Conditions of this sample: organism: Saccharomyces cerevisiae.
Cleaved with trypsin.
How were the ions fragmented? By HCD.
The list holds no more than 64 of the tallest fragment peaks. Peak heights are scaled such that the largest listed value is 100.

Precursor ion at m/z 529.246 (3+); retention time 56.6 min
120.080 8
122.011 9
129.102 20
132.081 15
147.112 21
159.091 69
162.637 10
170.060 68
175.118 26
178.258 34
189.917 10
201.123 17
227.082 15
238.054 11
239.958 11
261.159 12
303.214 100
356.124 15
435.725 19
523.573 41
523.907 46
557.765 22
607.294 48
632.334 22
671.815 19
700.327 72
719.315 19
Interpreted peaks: {"175.118": "y1 +R", "303.214": "y2 +K", "632.334": "y5 +DVD", "435.725": "y7^2 +TH", "557.765": "y9^2 +ED", "607.294": "y10^2 +V", "671.815": "y11^2 +E", "700.327": "y12^2 +G", "523.573": "p-NH3^3", "159.091": "imm. W", "523.907": "p-NH3^3 M+1"}
Proposed sequence: WGEVEDTHDVDKR
Match probability: 0.99
Elemental formula: C67H100N20O25
Intensity explained: 62%
Bond coverage: 8 of 12